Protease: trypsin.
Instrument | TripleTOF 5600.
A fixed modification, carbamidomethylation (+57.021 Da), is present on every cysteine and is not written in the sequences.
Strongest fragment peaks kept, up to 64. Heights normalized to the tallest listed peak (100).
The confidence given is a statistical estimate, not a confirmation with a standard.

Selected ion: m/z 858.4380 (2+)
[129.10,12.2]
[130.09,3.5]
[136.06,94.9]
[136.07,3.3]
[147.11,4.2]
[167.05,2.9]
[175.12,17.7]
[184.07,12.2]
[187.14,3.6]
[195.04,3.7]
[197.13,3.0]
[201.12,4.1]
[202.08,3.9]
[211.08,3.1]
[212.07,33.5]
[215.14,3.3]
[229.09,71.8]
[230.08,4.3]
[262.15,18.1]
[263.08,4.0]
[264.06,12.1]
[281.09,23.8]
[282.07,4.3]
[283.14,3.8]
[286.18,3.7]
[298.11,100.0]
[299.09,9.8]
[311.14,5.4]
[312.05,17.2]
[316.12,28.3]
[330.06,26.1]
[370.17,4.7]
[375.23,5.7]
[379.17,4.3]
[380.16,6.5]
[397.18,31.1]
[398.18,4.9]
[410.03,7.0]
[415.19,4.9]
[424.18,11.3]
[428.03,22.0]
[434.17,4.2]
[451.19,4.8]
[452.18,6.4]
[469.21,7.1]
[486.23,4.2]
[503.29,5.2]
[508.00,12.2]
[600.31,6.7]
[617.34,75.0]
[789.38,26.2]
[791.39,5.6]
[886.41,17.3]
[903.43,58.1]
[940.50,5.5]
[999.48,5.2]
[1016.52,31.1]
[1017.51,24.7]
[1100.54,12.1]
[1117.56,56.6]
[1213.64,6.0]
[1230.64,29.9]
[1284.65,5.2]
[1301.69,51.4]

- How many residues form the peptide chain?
  17 residues long.

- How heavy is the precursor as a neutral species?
  1714.861 Da, from (m/z − 1.00728) × 2.

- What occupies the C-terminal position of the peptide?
  The residue is arginine (R).

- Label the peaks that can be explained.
  y1 +R: 175.12
y2 +S: 262.15
y3 +I: 375.23
y5 +GA: 503.29
y6 +N: 617.34
y8 +GD: 789.38
y9 +N: 903.43
y10 +I: 1016.52
y11 +T: 1117.56
y12 +L: 1230.64
y13 +A: 1301.69
b2 +NN: 229.09
b3 +S: 316.12
b4 +V: 415.19
b5 +A: 486.23
y6-NH3: 600.31
y9-NH3: 886.41
y13-NH3: 1284.65
b2-H2O: 211.08
b2-NH3: 212.07
b3-H2O: 298.11
b4-H2O: 397.18
int. NS-H2O: 184.07
int. LT-CO: 187.14
int. LT-H2O: 197.13
int. IS: 201.12
int. NS: 202.08
int. LT: 215.14
int. DN: 230.08
int. ALT: 286.18

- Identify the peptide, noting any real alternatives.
  NNSVALTINGDNGAISR - 0.99

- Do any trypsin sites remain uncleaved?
  Missed cleavages: none.

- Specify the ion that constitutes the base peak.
  The peak at m/z 298.11 is assigned to b3-H2O, which represents the first 3 residues (NNS), charge 1+ after loss of water.

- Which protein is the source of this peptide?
  Outer membrane lipoprotein YfeY (yfeY, A0A486QYQ2), residues 94 to 110 (other genes whose proteins hold it: 4).

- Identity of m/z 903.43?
  The identity of the m/z 903.43 peak is y9: the last 9 residues (NGDNGAISR), charge 1+.